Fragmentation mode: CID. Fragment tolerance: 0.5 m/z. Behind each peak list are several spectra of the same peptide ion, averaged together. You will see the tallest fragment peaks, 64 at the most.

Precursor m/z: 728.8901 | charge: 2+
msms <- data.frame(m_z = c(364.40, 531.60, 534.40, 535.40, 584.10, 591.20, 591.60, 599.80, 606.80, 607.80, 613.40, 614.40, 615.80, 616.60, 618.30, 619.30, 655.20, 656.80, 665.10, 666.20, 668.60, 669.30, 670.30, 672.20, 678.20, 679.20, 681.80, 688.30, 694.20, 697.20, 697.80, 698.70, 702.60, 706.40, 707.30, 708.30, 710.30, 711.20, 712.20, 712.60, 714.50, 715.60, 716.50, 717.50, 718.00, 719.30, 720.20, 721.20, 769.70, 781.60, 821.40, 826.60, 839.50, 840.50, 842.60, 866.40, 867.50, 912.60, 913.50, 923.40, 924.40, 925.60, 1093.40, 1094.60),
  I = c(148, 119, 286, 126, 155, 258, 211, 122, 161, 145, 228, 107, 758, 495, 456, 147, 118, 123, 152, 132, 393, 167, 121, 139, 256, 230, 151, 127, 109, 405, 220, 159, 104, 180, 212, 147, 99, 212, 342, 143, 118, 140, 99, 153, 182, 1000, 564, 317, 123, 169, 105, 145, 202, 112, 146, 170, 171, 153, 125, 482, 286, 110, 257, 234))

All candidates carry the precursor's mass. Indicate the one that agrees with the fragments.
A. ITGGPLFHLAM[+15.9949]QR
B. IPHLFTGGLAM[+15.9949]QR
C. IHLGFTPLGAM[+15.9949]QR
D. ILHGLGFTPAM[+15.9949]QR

D, peptide ILHGLGFTPAM[+15.9949]QR. Ion matches (b and y): 1 for A, 1 for B, 4 for C and 11 for D.

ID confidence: firm, 99%
Matched peaks:
719.30	y6
615.80	y11(2+)
923.40	y8
618.30	y5
924.40	y8 isotope
534.40	b5
591.20	b6
1093.40	y10
839.50	b8
866.40	y7
364.40	b3
619.30	y5 isotope
535.40	b5 isotope
840.50	b8 isotope
821.40	b8-H2O